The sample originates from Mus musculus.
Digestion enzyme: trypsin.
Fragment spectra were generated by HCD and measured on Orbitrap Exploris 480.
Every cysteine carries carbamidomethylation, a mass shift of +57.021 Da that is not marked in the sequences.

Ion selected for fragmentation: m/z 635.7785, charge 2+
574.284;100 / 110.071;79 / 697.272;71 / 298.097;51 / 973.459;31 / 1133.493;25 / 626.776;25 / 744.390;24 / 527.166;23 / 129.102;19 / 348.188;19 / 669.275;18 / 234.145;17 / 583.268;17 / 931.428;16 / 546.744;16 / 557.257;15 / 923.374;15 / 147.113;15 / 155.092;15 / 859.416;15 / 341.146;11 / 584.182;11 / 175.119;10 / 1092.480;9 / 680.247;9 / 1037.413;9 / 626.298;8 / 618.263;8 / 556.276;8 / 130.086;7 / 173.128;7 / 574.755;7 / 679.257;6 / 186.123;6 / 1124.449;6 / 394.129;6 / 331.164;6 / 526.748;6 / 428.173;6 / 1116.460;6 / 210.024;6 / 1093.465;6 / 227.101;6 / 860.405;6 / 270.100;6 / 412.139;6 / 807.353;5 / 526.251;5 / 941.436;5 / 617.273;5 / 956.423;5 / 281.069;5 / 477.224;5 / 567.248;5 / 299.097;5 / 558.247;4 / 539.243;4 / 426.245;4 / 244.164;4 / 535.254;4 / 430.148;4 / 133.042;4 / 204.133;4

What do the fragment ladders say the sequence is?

Neutral mass 1269.542 Da (precursor m/z 635.7785, 2+).

y-ion ladder, read starting at the C-terminus, from H2O plus a proton (19.018):
y1 147.113: +128.095 = K
y2 234.145: +87.032 = S
y3 348.188: +114.043 = N
y5 574.284: +226.096 = maybe E + P; order not shown
y7 744.390: +170.106 = maybe A + V, or G + L/I; order not shown
y8 859.416: +115.026 = a mass that would fit D
y9 973.459: +114.043 = N
y10 1133.493: +160.034 = C(+57.02)
The gap from the last y ion to the whole peptide (MH+) is 137.06, which corresponds to H

b series, read from the N-terminus, beginning at a proton (1.007):
b2 298.097: +297.090 = maybe C(+57.02) + H; order not shown
b3 412.139: +114.042 = N
b4 527.166: +115.027 = a mass that would fit D
b5 584.182: +57.016 = G
b6 697.272: +113.090 = L/I
b8 923.374: +226.102 = maybe E + P; order not shown
b9 1037.413: +114.039 = N
b10 1124.449: +87.036 = S
Mass difference, last b ion to MH+ minus H2O: 128.09 = K

What the steps support is HCN(115.027 Da)GL(226.102 Da)NSK; they leave the rest open. L = Leu or Ile.

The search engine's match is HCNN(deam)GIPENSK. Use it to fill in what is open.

115.027: N(deam), 115.027 by calculation
226.102: PE, 226.095 by calculation
The peptide's calculated mass is 1269.541 Da.

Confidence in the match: 0.99
Matched peaks:
110.071	H immonium
129.102	y1-H2O
130.086	y1-NH3
133.042	C(cam) immonium
147.113	y1
227.101	int PE
234.145	y2
270.100	a2
298.097	b2
331.164	y3-NH3
341.146	int PEN
348.188	y3
394.129	b3-H2O
412.139	b3
527.166	b4
556.276	y5-H2O
557.257	y5-NH3
558.247	y10-H2O^2
567.248	y10^2
574.284	y5
584.182	b5
626.776	prec-H2O^2
669.275	a6
679.257	b6-H2O
680.247	b6-NH3
697.272	b6
744.390	y7
859.416	y8
923.374	b8
956.423	y9-NH3
973.459	y9
1037.413	b9
1116.460	y10-NH3
1124.449	b10
1133.493	y10